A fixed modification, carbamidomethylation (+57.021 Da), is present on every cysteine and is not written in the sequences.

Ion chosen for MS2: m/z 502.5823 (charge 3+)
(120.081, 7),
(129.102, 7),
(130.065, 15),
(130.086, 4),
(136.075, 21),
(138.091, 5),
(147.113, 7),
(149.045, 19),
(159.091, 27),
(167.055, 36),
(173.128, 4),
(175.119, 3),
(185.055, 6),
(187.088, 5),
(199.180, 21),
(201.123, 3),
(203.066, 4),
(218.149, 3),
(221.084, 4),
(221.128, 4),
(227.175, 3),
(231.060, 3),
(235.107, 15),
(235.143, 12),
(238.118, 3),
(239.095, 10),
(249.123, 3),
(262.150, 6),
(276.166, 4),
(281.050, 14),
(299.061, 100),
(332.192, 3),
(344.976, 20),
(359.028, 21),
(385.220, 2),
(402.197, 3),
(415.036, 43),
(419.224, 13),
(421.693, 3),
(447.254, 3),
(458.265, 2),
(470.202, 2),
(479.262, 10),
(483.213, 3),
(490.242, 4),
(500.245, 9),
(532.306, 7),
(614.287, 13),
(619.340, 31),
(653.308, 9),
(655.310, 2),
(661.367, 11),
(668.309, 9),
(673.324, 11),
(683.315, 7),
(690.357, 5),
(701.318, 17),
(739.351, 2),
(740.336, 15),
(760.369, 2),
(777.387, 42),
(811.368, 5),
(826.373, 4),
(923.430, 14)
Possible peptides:
1. RLDDNSWSISNAK (prob. 0.55)
2. RIDDNSWSISNAK (prob. 0.40)
The I/L forms fit the peaks equally well.
Interpreted peaks for the first candidate: y6 at 619.340, imm W at 159.091, b6 at 701.318, b5 at 614.287, y4 at 419.224, a6 at 673.324, b4 at 500.245, y5 at 532.306, y1 at 147.113, y1-H2O at 129.102, b6-H2O at 683.315, y1-NH3 at 130.086, y2-NH3 at 201.123, y4-NH3 at 402.197, b4-NH3 at 483.213, y2 at 218.149, y3 at 332.192, b3 at 385.220

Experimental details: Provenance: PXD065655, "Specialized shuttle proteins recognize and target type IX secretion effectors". Origin (species): Flavobacterium johnsoniae. Conditions of this sample: strain: CJ1827 (streptomycin-resistant derivative of ATCC 17061); material: cell lysate; medium: Casitone Yeast Extract (CYE); extract: anti-GFP co-immunoprecipitation after DSSO cross-linking. The digestion used trypsin. Instrument: Q Exactive Plus. Fragments with a clear isotope pattern were recalculated as singly charged ions.